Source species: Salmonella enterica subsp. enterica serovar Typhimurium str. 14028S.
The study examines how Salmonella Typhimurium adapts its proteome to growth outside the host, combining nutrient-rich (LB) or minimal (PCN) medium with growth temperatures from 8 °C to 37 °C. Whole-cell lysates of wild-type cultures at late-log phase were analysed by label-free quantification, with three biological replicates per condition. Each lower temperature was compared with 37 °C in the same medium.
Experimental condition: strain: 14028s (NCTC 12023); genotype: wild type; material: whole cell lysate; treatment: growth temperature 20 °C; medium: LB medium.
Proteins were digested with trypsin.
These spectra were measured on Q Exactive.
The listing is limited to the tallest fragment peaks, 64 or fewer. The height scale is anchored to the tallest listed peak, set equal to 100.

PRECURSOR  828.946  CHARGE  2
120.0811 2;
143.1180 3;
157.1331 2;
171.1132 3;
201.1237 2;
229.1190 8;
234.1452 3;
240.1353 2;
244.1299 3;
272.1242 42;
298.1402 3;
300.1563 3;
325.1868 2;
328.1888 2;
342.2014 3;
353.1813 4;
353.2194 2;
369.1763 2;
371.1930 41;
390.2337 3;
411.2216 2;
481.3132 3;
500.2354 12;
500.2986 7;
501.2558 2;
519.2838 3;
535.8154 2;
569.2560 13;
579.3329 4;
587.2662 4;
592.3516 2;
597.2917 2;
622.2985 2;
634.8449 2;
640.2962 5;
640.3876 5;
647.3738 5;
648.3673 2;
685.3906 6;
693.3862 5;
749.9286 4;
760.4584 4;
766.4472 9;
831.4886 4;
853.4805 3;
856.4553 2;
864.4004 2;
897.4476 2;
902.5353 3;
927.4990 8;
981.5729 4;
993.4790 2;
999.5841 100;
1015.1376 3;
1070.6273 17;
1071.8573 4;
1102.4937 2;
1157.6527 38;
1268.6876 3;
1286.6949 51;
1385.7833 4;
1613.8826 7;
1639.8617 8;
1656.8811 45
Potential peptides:
1) (carb)-DLVESAPAALKEGVSK | 0.80
2) something unlisted | 0.20
Observed mass: 1655.877 Da
Peak assignments:
120.0811 2 = ?;
143.1180 3 = ?;
157.1331 2 = ?;
171.1132 3 = ?;
201.1237 2 = internal VE-CO;
229.1190 8 = internal VE;
234.1452 3 = y2;
240.1353 2 = internal APA;
244.1299 3 = a2;
272.1242 42 = b2;
298.1402 3 = ?;
300.1563 3 = ?;
325.1868 2 = ?;
328.1888 2 = ?;
342.2014 3 = internal LVE;
353.1813 4 = b3-H2O;
353.2194 2 = internal PAAL;
369.1763 2 = ?;
371.1930 41 = b3;
390.2337 3 = y4;
411.2216 2 = ?;
481.3132 3 = internal PAALK;
500.2354 12 = b4;
500.2986 7 = y10++;
501.2558 2 = ?;
519.2838 3 = y5;
535.8154 2 = y11++;
569.2560 13 = b5-H2O;
579.3329 4 = y12++;
587.2662 4 = b5;
592.3516 2 = ?;
597.2917 2 = ?;
622.2985 2 = ?;
634.8449 2 = y13-H2O++;
640.2962 5 = b6-H2O;
640.3876 5 = ?;
647.3738 5 = y6;
648.3673 2 = ?;
685.3906 6 = ?;
693.3862 5 = y14++;
749.9286 4 = y15++;
760.4584 4 = y7;
766.4472 9 = ?;
831.4886 4 = y8;
853.4805 3 = ?;
856.4553 2 = ?;
864.4004 2 = ?;
897.4476 2 = ?;
902.5353 3 = y9;
927.4990 8 = ?;
981.5729 4 = y10-H2O;
993.4790 2 = ?;
999.5841 100 = y10;
1015.1376 3 = ?;
1070.6273 17 = y11;
1071.8573 4 = ?;
1102.4937 2 = ?;
1157.6527 38 = y12;
1268.6876 3 = y13-H2O;
1286.6949 51 = y13;
1385.7833 4 = ?;
1613.8826 7 = ?;
1639.8617 8 = ?;
1656.8811 45 = p